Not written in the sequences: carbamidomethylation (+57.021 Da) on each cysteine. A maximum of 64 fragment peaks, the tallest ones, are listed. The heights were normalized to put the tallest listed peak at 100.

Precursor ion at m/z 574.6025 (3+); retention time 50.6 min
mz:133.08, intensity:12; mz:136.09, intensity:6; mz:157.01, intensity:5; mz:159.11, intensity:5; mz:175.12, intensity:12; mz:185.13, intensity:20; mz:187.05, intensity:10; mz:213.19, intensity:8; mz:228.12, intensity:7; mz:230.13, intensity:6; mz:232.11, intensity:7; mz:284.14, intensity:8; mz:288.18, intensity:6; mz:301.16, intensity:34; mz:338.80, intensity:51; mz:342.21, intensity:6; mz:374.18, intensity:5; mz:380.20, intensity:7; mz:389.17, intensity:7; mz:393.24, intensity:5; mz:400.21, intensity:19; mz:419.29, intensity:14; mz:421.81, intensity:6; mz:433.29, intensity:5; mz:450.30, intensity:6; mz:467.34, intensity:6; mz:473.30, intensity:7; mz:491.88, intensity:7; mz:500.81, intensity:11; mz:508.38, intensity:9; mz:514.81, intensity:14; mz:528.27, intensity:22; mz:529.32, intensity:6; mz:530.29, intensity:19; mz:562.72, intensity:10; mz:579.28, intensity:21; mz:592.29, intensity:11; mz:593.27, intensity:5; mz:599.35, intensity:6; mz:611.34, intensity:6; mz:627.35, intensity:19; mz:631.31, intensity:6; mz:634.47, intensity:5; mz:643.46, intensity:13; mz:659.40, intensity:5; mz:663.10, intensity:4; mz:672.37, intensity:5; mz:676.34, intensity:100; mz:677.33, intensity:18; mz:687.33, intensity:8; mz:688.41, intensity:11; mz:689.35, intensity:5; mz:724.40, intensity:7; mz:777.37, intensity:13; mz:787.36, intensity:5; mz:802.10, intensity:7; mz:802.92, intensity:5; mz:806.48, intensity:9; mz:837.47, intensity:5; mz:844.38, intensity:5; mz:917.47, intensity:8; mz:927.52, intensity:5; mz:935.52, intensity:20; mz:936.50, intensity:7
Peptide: YHVQVCGTTPCMLR
Est. probability: 0.99
PTMs: only the fixed ones; Formula: C72H116N22O21S3; Theoretical neutral mass: 1720.7848 Da; Intensity explained: 56%; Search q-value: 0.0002; Observed mass: 1720.786 Da
Fragment annotation: 676.34: y5 | 338.80: y5++ | 301.16: b2 | 528.27: b4 | 579.28: y4 | 935.52: y8 | 627.35: b5 | 400.21: b3 | 677.33: y5 M+1 | 419.29: y3 | 777.37: y6 | 643.46: b11-H2O++ | 175.12: y1 | 917.47: y8-H2O or a8 | 389.17: y6++ | 936.50: y8 M+1 | 473.30: b8++ | 529.32: b4 M+1 | 288.18: y2 | 599.35: a5 | 787.36: b6 | 844.38: b7

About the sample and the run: The study covers Rhizobium sp. Leaf68 and Sphingomonas sp. Leaf257. Cell pellets lysed in urea with sonication, reduced, alkylated, trypsin digested, C18 desalted; analysed by nanoUPLC on Orbitrap Fusion Tribrid, 3% ACN/0.1% FA resolubilization. Proteins were subjected to digestion with trypsin. Run on Orbitrap Fusion, fragmented with HCD. Fragment masses are of low resolution, good to about 0.5 m/z.